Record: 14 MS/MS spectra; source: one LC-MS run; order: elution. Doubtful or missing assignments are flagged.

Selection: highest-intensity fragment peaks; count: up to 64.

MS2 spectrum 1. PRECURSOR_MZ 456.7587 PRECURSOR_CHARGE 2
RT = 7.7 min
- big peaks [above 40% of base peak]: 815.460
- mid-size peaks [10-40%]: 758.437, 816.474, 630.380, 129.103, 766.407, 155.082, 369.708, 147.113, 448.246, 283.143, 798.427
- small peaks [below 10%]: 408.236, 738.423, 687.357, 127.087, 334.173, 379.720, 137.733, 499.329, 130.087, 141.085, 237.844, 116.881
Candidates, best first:
1) PGQMRPVK (very high)
Fragment annotation: y1+ at 147.113 | y5+ at 630.380 | y6+ at 758.437 | y6++ at 379.720 | y7+ at 815.460 | y7++ at 408.236 | b2+ at 155.082 | b3+ at 283.143 | b6++ at 334.173 | b7+ at 766.407 | y1-H2O+ at 129.103 | y1-NH3+ at 130.087 | y7-NH3+ at 798.427 | a2+ at 127.087 | prec-NH3++ at 448.246

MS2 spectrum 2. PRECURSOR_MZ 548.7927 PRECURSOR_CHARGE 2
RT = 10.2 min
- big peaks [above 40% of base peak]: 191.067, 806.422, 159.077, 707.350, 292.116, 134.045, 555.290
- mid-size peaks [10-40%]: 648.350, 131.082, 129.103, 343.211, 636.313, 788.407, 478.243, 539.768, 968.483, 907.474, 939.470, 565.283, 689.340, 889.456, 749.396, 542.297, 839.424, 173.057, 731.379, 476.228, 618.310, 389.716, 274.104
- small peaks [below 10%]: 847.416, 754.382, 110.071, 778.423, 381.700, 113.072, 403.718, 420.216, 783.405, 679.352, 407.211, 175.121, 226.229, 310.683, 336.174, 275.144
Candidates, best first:
1) KGQIDPDAPR (moderate)
Fragment annotation: y1+ at 175.121 | y3+ at 343.211 | y5+ at 555.290 | y7+ at 783.405 | y9+ at 968.483 | b5+ at 542.297 | b7+ at 754.382 | y9-NH3++ at 476.228

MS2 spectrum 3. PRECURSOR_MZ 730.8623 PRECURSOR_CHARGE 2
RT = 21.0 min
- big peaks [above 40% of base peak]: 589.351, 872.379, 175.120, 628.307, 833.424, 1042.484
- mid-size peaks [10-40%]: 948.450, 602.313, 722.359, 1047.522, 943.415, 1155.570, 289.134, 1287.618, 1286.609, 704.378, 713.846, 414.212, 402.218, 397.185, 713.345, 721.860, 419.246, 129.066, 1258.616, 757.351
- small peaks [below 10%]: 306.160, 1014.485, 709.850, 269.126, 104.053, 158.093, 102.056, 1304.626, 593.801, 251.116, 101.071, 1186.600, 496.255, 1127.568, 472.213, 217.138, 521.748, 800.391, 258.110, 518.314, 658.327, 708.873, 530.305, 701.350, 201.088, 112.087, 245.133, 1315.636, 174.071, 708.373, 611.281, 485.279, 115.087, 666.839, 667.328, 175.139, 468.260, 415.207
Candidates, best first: no peptide assigned

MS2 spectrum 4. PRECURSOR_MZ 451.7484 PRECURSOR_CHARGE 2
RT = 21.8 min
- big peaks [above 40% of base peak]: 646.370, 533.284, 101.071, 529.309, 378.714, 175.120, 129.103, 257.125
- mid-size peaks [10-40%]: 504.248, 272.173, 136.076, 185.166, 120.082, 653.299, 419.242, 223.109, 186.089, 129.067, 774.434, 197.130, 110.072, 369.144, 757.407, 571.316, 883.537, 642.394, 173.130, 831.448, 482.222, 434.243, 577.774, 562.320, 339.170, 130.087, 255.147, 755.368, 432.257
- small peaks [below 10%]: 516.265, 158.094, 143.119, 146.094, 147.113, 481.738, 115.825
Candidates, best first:
1) AGQLNFPR (very high)
Fragment annotation: y1+ at 175.120 | y2+ at 272.173 | y3+ at 419.242 | y4+ at 533.284 | y5+ at 646.370 | y6+ at 774.434 | y7+ at 831.448 | b2+ at 129.067 | b3+ at 257.125 | y1-NH3+ at 158.094 | y2-NH3+ at 255.147 | y4-NH3+ at 516.265 | y6-NH3+ at 757.407 | a2+ at 101.071 | internal GQ at 186.089 | imm F at 120.082

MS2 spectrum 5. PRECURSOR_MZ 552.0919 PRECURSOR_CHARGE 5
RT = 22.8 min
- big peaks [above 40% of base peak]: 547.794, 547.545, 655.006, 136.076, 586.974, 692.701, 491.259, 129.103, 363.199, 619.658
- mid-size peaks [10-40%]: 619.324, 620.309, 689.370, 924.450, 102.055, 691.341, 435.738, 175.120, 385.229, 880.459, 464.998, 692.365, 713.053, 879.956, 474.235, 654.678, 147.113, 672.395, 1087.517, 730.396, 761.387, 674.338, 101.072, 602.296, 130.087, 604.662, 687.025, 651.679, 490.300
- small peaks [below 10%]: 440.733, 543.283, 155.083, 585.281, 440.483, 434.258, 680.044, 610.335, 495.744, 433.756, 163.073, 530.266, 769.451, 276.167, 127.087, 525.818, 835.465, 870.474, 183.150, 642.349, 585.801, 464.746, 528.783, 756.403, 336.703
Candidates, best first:
1) GP(ox)IKSDFYYPIHRPAPPLAEQSTR (low)
Fragment annotation: y1+ at 175.120 | y2+ at 276.167 | y3+ at 363.199 | y4+ at 491.259 | y5+ at 620.309 | y6+ at 691.341 | y13++ at 730.396 | y15++ at 835.465 | b7+ at 761.387 | b8+ at 924.450 | b9+ at 1087.517 | b15++ at 879.956 | b15+++ at 586.974 | b16+++ at 619.324 | b17+++ at 651.679 | b18+++ at 689.370 | b19+++ at 713.053 | y4-NH3+ at 474.235 | y5-H2O+ at 602.296 | internal PIHRPA at 672.395 | imm Q at 101.072 | imm E at 102.055 | imm Y at 136.076 | b16+++ isotope at 619.658 | b15++ isotope at 880.459

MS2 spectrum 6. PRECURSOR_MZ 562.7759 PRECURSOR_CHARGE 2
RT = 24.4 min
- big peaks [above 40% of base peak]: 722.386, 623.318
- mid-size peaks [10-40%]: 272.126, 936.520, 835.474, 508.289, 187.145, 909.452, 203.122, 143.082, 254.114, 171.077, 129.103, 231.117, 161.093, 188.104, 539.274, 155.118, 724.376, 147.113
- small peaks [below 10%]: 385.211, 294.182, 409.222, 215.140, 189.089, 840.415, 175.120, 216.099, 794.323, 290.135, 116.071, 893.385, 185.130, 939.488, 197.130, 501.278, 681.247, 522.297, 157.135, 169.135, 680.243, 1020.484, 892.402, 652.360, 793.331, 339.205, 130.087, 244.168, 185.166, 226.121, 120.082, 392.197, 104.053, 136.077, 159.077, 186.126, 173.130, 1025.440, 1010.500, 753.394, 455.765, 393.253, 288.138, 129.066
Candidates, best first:
1) NTGQW(ox)EVFK (low)
Fragment annotation: y1+ at 147.113 | y2+ at 294.182 | y3+ at 393.253 | y4+ at 522.297 | y5+ at 724.376 | y7+ at 909.452 | y8+ at 1010.500 | b2+ at 216.099 | y1-H2O+ at 129.103 | y1-NH3+ at 130.087 | a2+ at 188.104 | imm F at 120.082

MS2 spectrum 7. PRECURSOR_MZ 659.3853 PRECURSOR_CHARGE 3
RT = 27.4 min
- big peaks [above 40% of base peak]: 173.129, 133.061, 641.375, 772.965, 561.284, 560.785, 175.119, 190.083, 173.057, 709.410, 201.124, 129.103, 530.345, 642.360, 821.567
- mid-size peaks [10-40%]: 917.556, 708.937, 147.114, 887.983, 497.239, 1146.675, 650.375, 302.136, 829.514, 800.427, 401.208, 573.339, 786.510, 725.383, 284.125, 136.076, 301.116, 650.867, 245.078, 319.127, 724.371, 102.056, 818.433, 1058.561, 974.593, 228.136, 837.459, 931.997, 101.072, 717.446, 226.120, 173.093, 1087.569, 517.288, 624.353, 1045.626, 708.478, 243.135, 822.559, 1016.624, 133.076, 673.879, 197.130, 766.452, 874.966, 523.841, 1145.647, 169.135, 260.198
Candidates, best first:
1) IGKKPIALPQGVDVQIEGN (high)
Fragment annotation: y1+ at 133.061 | y2+ at 190.083 | y3+ at 319.127 | b7+ at 708.478 | b8+ at 821.567 | b10++ at 523.841 | b14++ at 708.937 | b15++ at 772.965 | b16++ at 829.514 | y2-NH3+ at 173.057 | y3-H2O+ at 301.116 | internal PQGVD at 497.239 | imm Q at 101.072 | imm E at 102.056

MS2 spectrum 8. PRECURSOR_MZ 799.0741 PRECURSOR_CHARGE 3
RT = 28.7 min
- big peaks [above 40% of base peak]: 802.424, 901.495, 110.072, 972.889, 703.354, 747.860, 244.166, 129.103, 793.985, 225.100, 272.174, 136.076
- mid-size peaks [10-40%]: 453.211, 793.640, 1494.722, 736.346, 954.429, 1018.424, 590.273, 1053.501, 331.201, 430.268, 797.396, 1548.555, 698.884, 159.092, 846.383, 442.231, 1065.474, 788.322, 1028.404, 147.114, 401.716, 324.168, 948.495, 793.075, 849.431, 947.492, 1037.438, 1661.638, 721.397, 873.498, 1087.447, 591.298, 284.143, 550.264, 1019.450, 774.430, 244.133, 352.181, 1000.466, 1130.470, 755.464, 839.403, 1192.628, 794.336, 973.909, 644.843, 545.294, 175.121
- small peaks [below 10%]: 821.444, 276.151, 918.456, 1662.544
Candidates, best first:
1) HGH(ox)EILVVPTDKVDYMDVSPK (very low)
2) H(ox)GHEILVVPTDKVDYMDVSPK (very low)
Fragment annotation, assuming the first: y1+ at 147.114 | y2+ at 244.166 | y3+ at 331.201 | y4+ at 430.268 | y5+ at 545.294 | y7+ at 839.403 | y8+ at 954.429 | y9+ at 1053.501 | y10++ at 591.298 | y13+ at 1494.722 | y13++ at 747.860 | y14++ at 797.396 | b5+ at 590.273 | b6+ at 703.354 | b6++ at 352.181 | b7+ at 802.424 | b7++ at 401.716 | b8+ at 901.495 | b13++ at 721.397 | y1-H2O+ at 129.103 | a7+ at 774.430 | a8+ at 873.498 | prec-H2O+++ at 793.075 | internal PTDK at 442.231 | internal GH(ox)EI at 453.211 | imm H at 110.072 | imm Y at 136.076

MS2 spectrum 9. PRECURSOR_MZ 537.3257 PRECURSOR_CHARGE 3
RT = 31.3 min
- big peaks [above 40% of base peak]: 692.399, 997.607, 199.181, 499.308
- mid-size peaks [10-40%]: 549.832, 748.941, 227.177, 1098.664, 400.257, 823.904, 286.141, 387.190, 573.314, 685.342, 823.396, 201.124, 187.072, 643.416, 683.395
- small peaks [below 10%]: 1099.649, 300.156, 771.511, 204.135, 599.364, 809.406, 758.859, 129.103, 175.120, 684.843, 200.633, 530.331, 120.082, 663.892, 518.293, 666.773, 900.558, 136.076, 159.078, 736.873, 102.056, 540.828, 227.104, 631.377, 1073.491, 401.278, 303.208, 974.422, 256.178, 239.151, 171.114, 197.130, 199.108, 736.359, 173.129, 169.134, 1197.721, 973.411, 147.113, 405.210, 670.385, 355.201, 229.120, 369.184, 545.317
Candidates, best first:
1) ILGEVTPEKLE(me)IVR (high)
Fragment annotation: y1+ at 175.120 | y4+ at 530.331 | y5+ at 643.416 | y6+ at 771.511 | y7+ at 900.558 | y8+ at 997.607 | y8++ at 499.308 | y9+ at 1098.664 | y9++ at 549.832 | y10+ at 1197.721 | y10++ at 599.364 | y11++ at 663.892 | y12++ at 692.399 | y13++ at 748.941 | b2+ at 227.177 | b10++ at 540.828 | y2-H2O+ at 256.178 | y12-H2O++ at 683.395 | a2+ at 199.181 | internal GE-CO at 159.078 | internal LG at 171.114 | internal VT-CO at 173.129 | internal GE at 187.072 | internal TP at 199.108 | internal VT at 201.124 | internal PE at 227.104 | internal EV at 229.120 | internal GEV at 286.141 | internal LGE at 300.156 | internal PEK at 355.201 | internal GEVT at 387.190 | imm E at 102.056

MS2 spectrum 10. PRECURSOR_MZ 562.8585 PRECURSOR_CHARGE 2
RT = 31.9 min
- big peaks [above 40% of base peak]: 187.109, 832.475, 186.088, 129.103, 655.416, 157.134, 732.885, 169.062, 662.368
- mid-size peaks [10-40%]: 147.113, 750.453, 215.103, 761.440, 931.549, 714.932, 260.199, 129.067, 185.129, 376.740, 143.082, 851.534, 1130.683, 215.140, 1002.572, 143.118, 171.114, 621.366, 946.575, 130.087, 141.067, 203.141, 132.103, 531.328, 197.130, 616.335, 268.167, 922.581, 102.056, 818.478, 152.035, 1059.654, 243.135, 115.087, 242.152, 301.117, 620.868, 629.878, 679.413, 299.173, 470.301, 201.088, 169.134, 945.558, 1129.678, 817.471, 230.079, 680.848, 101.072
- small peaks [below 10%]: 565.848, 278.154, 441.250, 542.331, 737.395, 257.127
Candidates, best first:
1) KQVSVIPVAAL (high)
Fragment annotation: y1+ at 132.103 | y2+ at 203.141 | y5+ at 470.301 | b5+ at 542.331 | b6+ at 655.416 | b7++ at 376.740 | b8+ at 851.534 | b9+ at 922.581 | y2-H2O+ at 185.129 | imm Q at 101.072

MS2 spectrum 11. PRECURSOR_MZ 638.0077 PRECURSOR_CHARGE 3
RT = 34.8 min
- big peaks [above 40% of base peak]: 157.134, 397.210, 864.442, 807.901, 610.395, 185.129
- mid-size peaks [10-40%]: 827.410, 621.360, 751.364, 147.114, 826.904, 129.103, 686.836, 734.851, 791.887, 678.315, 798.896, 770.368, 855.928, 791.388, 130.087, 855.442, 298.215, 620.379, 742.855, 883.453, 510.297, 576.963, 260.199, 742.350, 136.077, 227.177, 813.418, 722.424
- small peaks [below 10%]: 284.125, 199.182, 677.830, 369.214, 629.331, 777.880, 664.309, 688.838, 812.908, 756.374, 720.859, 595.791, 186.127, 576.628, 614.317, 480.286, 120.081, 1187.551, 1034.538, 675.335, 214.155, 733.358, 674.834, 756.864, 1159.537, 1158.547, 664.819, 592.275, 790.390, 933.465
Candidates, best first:
1) AIILEGKPAGSDWYLLK, carrying a potassium ion in place of a proton (+37.956 Da) at an undetermined site (high)
Fragment annotation: y1+ at 147.114 | y2+ at 260.199 | y5+ at 722.424 | y10+ at 1187.551 | y12++ at 686.836 | y13++ at 751.364 | y14++ at 807.901 | y15++ at 864.442 | y15+++ at 576.628 | b2+ at 185.129 | b3+ at 298.215 | b12++ at 595.791 | b13++ at 688.838 | b14++ at 770.368 | b15++ at 826.904 | b16++ at 883.453 | y1-H2O+ at 129.103 | y1-NH3+ at 130.087 | y12-H2O++ at 677.830 | y12-NH3++ at 678.315 | y13-H2O++ at 742.350 | y13-NH3++ at 742.855 | y14-H2O++ at 798.896 | y15-H2O++ at 855.442 | y15-NH3++ at 855.928 | b11-H2O++ at 510.297 | a2+ at 157.134 | internal II-CO at 199.182 | internal II at 227.177 | imm Y at 136.077 | y15+++ isotope at 576.963 | b15++ isotope at 827.410

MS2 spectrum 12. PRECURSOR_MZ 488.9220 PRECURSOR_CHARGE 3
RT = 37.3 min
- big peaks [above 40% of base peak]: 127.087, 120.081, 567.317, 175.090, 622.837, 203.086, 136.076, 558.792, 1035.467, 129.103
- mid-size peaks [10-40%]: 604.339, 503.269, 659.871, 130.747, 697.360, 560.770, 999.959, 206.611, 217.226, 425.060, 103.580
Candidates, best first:
1) AMEPLGVEAVIIGK with a calcium ion in place of two protons (+37.947 Da); the site is not settled (low)
Fragment annotation: y11++ at 567.317 | y13++ at 697.360 | b2+ at 203.086 | b10+ at 1035.467 | y1-H2O+ at 129.103 | y11-NH3++ at 558.792 | y12-H2O++ at 622.837 | a2+ at 175.090

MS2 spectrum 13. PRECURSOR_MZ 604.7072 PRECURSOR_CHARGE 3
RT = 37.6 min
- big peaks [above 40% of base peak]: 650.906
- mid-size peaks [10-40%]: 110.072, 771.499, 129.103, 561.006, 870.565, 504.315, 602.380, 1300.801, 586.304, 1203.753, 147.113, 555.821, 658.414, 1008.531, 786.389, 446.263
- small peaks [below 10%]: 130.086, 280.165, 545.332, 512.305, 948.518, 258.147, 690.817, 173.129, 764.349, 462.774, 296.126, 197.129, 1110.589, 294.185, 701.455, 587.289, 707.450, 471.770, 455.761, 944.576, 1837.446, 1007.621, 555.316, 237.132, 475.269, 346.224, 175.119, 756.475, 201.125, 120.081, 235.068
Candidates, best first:
1) LT(-h2o)TTLPPVHVIIVGLEK (moderate)
2) LTT(-h2o)TLPPVHVIIVGLEK (very low)
Fragment annotation, assuming the first: y1+ at 147.113 | y4+ at 446.263 | y5+ at 545.332 | y6+ at 658.414 | y7+ at 771.499 | y8+ at 870.565 | y9+ at 1007.621 | y9++ at 504.315 | y11+ at 1203.753 | y11++ at 602.380 | y12+ at 1300.801 | y12++ at 650.906 | y13++ at 707.450 | b2+ at 197.129 | b5+ at 512.305 | b9++ at 471.770 | y1-H2O+ at 129.103 | y1-NH3+ at 130.086 | y2-H2O+ at 258.147 | b3-H2O+ at 280.165 | b9-H2O++ at 462.774 | imm H at 110.072

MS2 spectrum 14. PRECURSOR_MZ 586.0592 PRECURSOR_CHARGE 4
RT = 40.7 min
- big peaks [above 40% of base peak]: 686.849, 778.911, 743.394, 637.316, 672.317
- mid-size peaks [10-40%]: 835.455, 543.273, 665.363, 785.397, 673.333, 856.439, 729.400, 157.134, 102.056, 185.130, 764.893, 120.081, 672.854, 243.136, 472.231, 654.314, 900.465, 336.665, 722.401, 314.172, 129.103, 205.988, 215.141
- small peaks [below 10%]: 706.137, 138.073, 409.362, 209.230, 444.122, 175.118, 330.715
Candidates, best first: no reliable match

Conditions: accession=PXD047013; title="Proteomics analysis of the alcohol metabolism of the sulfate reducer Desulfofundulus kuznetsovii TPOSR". Taxonomy: Desulfofundulus sp. TPOSR. Protein digestion was performed with trypsin. The fragmentation method was HCD, and the measurements were made on Orbitrap Exploris 480.